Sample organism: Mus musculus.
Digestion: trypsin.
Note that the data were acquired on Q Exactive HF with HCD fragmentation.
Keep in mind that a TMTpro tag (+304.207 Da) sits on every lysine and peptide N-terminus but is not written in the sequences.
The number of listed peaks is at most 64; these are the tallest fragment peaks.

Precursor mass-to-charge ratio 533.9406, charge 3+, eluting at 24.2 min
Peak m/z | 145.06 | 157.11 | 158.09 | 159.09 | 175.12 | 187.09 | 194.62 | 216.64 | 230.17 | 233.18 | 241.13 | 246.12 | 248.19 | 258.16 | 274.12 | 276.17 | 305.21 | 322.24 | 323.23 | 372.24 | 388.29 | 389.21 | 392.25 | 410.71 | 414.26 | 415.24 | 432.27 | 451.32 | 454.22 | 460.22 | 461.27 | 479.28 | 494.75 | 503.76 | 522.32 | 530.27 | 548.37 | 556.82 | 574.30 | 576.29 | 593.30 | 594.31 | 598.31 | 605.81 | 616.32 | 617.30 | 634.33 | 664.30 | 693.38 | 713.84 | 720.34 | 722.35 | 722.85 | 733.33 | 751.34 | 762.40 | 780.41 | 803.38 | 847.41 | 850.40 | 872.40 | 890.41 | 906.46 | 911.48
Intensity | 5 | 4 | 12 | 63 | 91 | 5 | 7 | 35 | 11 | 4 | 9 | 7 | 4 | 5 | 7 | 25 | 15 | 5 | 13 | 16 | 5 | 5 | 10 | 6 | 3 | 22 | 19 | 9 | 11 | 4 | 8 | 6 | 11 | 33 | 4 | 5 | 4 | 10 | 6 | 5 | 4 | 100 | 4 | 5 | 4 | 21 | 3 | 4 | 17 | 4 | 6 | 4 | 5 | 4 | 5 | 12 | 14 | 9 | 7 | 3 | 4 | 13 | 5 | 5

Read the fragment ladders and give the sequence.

From precursor m/z 533.9406 and charge 3+, the neutral mass comes to 1598.800 Da.

y series, read from the C-terminus, starting from water plus a proton (19.018):
y1 175.12: +156.10 = R
y3 432.27: +257.15 = tentatively R + T, order unknown
y5 634.33: +202.06 = tentatively A + M, or C + V, or D + S, order unknown
Gap between the last y ion and the whole peptide (MH+): 965.48 = a gap (residues unknown)

b series, N-terminal residue first, counted from a proton (1.007):
b1 392.25: +391.24 = S with the terminal +304.21
b2 479.28: +87.03 = S
b3 594.31: +115.03 = D
b4 693.38: +99.07 = V
b5 780.41: +87.03 = S

Across the two ladders, b 780.41 to the complement of y 634.33: 186.07 = W

Partial sequence: SSDVSW[202.06 Da][257.15 Da]R.

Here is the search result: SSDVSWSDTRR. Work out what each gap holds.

Gap 202.06 -> SD (202.059)
Gap 257.15 -> TR (257.149)
The whole peptide comes to 1598.797 Da, against 1598.800 measured.

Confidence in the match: confident
Fragment assignments: 157.11 y1-H2O | 158.09 y1-NH3 | 159.09 immonium W | 175.12 y1 | 216.64 y3^2+ | 246.12 int. SW-CO | 258.16 int. TR | 274.12 int. SW | 305.21 intact tag | 392.25 b1 | 410.71 y6^2+ | 414.26 y3-H2O | 415.24 y3-NH3 | 432.27 y3 | 454.22 y7^2+ | 460.22 int. VSWS | 461.27 b2-H2O | 479.28 b2 | 494.75 y8-H2O^2+ | 503.76 y8^2+ | 530.27 y4-NH3 | 576.29 b3-H2O | 594.31 b3 | 616.32 y5-H2O | 617.30 y5-NH3 | 634.33 y5 | 693.38 b4 | 762.40 b5-H2O | 780.41 b5 | 803.38 y6-NH3 | 890.41 y7-NH3